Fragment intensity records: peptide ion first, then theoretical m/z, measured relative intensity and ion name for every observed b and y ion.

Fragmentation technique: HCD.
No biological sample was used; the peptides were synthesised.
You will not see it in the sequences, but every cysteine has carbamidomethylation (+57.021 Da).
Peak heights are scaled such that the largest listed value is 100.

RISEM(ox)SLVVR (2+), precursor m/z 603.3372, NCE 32
175.119 100 y1
270.192 4 b2
274.187 4 y2
317.155 2 b5^2
357.224 3 b3
373.256 3 y3
417.213 3 b7^2
466.747 2 b8^2
486.267 21 b4
486.340 7 y4
573.372 8 y5
633.302 4 b5
720.334 8 b6
833.419 11 b7
932.487 17 b8
936.482 6 y8
1031.555 17 b9
1049.566 8 y9

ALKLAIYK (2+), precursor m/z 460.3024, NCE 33
147.113 91 y1
185.128 30 b2
310.176 68 y2
313.223 14 b3
368.242 32 y6^2
423.260 19 y3
424.784 18 y7^2
426.307 40 b4
494.297 39 y4
497.345 26 b5
607.381 92 y5
610.429 13 b6
735.476 100 y6
773.492 4 b7
848.560 6 y7

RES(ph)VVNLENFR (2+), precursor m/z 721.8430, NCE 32
175.119 85 y1
286.151 64 b2
322.187 11 y2
436.230 68 y3
453.149 10 b3
565.273 15 y4
651.286 21 b5
678.357 19 y5
765.329 20 b6
792.400 47 y6
878.413 12 b7
891.468 58 y7
990.537 100 y8
1007.456 22 b8
1157.535 13 y9

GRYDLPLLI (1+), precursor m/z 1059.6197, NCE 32
214.130 7 b2
245.186 4 y2
377.193 6 b3
455.323 21 y4
492.220 100 b4
605.304 38 b5
815.441 9 b7
928.525 15 b8

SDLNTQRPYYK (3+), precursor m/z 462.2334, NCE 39
147.113 100 y1
203.066 57 b2
310.176 60 y2
427.730 7 y6^2
473.239 9 y3
478.253 22 y7^2
535.275 24 y8^2
570.292 34 y4
591.817 11 y9^2
649.330 7 y10^2
726.393 28 y5
854.452 40 y6
955.500 55 y7
1069.542 49 y8

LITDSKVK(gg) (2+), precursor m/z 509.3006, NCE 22
227.175 37 b2
261.156 4 y1
328.223 4 b3
360.224 2 y2
396.217 8 y6^2
443.250 2 b4
452.759 4 y7^2
488.319 1 y3
575.351 7 y4
658.377 1 b6
690.378 9 y5
757.445 3 b7
791.426 100 y6
904.510 2 y7

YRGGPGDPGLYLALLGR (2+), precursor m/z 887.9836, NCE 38
175.119 9 y1
232.140 4 y2
320.172 8 b2
345.224 4 y3
377.193 1 b3
429.199 2 b9^2
434.215 2 b4
458.309 3 y4
485.741 5 b10^2
529.346 5 y5
567.272 7 b11^2
588.289 2 b6
623.814 4 b12^2
642.430 4 y6
659.333 3 b13^2
703.316 100 b7
805.493 4 y7
857.390 4 b9
918.577 2 y8
970.474 7 b10
975.599 3 y9
1072.651 99 y10
1133.537 5 b11
1317.659 3 b13
1341.753 2 y13
1455.795 4 y15

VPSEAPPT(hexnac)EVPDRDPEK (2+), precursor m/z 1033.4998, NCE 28
197.128 8 b2
373.208 80 y3
413.203 23 b4
484.240 100 b5
581.293 7 b6
644.336 23 y5
791.883 66 y12^2
856.416 51 y7
955.484 10 y8
1485.707 9 y11
1582.760 41 y12

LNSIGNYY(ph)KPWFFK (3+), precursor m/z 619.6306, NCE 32
147.113 21 y1
228.134 41 b2
294.181 40 y2
315.166 24 b3
441.250 37 y3
548.257 5 y7^2
627.329 8 y4
629.788 23 y8^2
686.810 18 y9^2
715.321 100 y10^2
724.382 63 y5
771.863 28 y11^2
815.379 40 y12^2
852.477 13 y6
855.889 3 b13^2
872.400 21 y13^2
1095.506 28 y7
1258.570 17 y8
1372.613 5 y9
1429.634 21 y10

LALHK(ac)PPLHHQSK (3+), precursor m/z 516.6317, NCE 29
147.113 24 y1
185.128 56 b2
234.145 7 y2
318.664 16 y5^2
351.719 20 b6^2
362.203 4 y3
400.245 7 b7^2
423.733 4 y7^2
435.271 16 b4
472.259 59 y8^2
499.262 39 y4
525.316 4 b9^2
557.312 90 y9^2
593.846 6 b10^2
605.377 34 b5
625.841 96 y10^2
636.321 40 y5
657.875 16 b11^2
682.383 53 y11^2
701.391 17 b12^2
717.902 27 y12^2
749.405 4 y6
846.458 14 y7
912.567 4 b8
943.511 100 y8
1113.616 4 y9

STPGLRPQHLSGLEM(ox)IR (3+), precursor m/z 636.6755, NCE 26
189.087 19 b2
467.755 2 y8^2
487.762 7 b9^2
536.284 3 y9^2
544.304 12 b10^2
564.281 2 y4
587.820 5 b11^2
726.891 2 y12^2
734.387 7 y6
811.943 8 y14^2
821.419 22 y7
860.470 100 y15^2
934.503 5 y8
974.517 3 b9

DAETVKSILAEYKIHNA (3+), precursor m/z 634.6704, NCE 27
187.071 100 b2
204.098 54 y2
291.672 5 y5^2
316.114 31 b3
341.157 38 y3
373.203 59 y6^2
417.162 26 b4
422.724 5 b8^2
437.725 23 y7^2
454.241 31 y4
473.243 41 y8^2
479.266 10 b9^2
514.785 13 b10^2
516.230 13 b5
529.785 28 y9^2
579.306 8 b11^2
582.336 31 y5
586.327 5 y10^2
629.843 26 y11^2
693.891 56 y12^2
731.357 23 b7
743.425 33 y13^2
745.399 54 y6
781.427 13 b14^2
793.949 64 y14^2
844.441 44 b8
849.957 74 b15^2
858.470 59 y15^2
874.442 46 y7
945.479 46 y8
957.525 21 b9
1028.562 10 b10
1058.563 10 y9
1157.605 10 b11